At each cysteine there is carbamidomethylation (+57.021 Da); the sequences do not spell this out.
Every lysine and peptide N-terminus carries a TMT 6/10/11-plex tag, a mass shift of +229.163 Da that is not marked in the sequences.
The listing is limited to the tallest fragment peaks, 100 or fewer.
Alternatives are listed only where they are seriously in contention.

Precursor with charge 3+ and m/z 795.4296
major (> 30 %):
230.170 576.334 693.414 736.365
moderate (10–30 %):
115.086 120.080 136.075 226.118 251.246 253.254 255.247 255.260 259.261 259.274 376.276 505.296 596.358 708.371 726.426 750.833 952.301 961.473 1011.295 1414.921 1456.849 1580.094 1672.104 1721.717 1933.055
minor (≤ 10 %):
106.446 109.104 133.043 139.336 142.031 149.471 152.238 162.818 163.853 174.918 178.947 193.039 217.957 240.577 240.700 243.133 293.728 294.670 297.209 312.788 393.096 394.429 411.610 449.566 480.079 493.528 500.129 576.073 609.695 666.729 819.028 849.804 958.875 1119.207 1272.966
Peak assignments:
y1 +K: 376.276
y3 +GY: 596.358
y4 +P: 693.414
b3 +FGA: 505.296
b4 +A: 576.334
b5 +C: 736.365
b7 +PQ: 961.473
a5: 708.371
immonium F: 120.080
immonium C(cam): 133.043
immonium Y: 136.075
whole tag: 230.170
Proposed peptide: FGAACPQLELDFLPGYK, 0.90
Modified residues: only the fixed ones | Cleavages seen: 7 of 16 | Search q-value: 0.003

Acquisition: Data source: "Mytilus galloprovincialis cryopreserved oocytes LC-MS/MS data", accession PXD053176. Organism(s): Mytilus galloprovincialis. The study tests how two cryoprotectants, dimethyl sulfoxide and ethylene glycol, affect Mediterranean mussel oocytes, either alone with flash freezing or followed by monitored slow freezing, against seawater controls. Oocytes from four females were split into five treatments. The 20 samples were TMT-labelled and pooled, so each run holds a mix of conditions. Experimental condition: material: oocytes; multiplexed conditions: seawater control, DMSO 1.5 M, ethylene glycol 1.5 M, each cryoprotectant with flash freezing or monitored slow freezing; fraction: 6. Digestion was done with trypsin. Measurements were performed with LTQ Orbitrap Elite as the instrument.